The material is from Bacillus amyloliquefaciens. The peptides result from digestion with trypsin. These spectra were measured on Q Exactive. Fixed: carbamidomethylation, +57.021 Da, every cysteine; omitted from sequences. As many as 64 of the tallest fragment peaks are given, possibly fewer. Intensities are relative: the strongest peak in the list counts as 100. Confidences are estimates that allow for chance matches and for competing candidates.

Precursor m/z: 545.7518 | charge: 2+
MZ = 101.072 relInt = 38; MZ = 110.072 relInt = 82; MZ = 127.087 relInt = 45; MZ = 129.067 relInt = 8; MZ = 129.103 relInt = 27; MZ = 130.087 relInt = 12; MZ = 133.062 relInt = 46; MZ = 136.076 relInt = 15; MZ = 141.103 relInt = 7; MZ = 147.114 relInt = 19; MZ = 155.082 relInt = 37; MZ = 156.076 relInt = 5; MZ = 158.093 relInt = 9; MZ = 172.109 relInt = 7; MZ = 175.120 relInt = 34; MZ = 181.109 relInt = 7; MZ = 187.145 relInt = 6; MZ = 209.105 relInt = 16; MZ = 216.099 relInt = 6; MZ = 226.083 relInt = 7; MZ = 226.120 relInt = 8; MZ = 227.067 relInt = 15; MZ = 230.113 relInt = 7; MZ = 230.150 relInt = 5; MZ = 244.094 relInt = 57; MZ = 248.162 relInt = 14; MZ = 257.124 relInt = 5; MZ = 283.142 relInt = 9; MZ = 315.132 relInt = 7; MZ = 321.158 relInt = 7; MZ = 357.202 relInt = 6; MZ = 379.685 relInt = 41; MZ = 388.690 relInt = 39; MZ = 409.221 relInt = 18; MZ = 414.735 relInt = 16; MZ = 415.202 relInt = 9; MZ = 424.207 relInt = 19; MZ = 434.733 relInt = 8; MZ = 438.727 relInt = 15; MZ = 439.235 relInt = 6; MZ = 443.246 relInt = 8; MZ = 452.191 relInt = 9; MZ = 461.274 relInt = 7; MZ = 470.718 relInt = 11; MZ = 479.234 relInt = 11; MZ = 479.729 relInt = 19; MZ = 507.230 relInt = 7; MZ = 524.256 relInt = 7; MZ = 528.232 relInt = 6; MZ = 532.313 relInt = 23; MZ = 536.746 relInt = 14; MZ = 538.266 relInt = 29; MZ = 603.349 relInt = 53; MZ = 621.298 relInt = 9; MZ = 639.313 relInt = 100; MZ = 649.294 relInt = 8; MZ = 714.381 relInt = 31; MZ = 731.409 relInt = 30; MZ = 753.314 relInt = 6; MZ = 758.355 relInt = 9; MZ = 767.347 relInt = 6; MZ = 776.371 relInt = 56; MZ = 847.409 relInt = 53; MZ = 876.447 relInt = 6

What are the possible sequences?
  DQAHTEAYR [0.99]

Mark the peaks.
{"y1": 175.120, "y3": 409.221, "y4": 538.266, "y5": 639.313, "y6": 776.371, "y6++": 388.690, "y7": 847.409, "y7++": 424.207, "b2": 244.094, "b3": 315.132, "b4": 452.191, "b7": 753.314, "y1-NH3": 158.093, "y2-NH3": 321.158, "y5-H2O": 621.298, "y6-H2O": 758.355, "y6-H2O++": 379.685, "y7-H2O++": 415.202, "y8-H2O++": 479.234, "y8-NH3++": 479.729, "b2-H2O": 226.083, "b2-NH3": 227.067, "a2": 216.099, "p-H2O++": 536.746, "int. AH-CO": 181.109, "int. AH": 209.105, "imm(Q)": 101.072, "imm(H)": 110.072, "imm(Y)": 136.076}

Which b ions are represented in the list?
b2, b3, b4 and b7.

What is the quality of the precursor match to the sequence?
Calculated m/z: 545.7492; error: +4.7 ppm.

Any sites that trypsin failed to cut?
Missed cleavages: none.

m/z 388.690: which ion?
The peak at m/z 388.690 is y6++: the last 6 residues (HTEAYR), charge 2+.